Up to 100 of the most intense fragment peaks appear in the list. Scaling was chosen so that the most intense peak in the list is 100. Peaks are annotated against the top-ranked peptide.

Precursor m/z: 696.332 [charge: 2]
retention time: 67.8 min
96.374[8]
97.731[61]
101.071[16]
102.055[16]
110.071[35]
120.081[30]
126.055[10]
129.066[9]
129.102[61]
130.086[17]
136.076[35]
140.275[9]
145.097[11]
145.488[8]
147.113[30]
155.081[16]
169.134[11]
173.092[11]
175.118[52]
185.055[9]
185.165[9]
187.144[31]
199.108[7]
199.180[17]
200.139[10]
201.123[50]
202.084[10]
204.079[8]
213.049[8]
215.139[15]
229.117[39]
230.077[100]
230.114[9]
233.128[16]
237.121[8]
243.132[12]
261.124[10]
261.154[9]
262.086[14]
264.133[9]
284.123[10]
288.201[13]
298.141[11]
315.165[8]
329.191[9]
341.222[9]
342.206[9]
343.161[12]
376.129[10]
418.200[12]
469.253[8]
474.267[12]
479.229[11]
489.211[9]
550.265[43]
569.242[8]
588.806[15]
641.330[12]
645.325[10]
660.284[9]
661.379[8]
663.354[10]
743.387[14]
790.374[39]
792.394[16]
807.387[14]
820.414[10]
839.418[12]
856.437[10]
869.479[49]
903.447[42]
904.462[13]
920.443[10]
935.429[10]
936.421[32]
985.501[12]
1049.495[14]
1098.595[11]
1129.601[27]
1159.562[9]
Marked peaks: 147.113 [y1], 261.154 [y2], 479.229 [y4], 550.265 [y5], 663.354 [y6], 792.394 [y7], 920.443 [y8], 1049.495 [y9], 230.077 [b2], 343.161 [b3], 129.102 [y1-H2O], 130.086 [y1-NH3], 985.501 [y9-CH4SO], 213.049 [b2-NH3], 202.084 [a2], 315.165 [a3], 101.071 [Q immonium], 102.055 [E immonium]
What it could be:
1. DNLEQEIAAM(+15.99)NK (90%)
Calculated mass: 1390.6398 Da
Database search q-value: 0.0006
Taxon: Mus musculus
Observed mass: 1390.649 Da

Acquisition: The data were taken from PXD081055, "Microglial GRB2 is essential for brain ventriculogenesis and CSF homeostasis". The material is from Mus musculus. Sample conditions: material: whole brain; genotype: microglia-specific Grb2 knockout (Cx3cr1-Cre Grb2 fl/fl); health: hydrocephalus. Protease used: trypsin. How were the spectra acquired? On Q Exactive Plus, using HCD.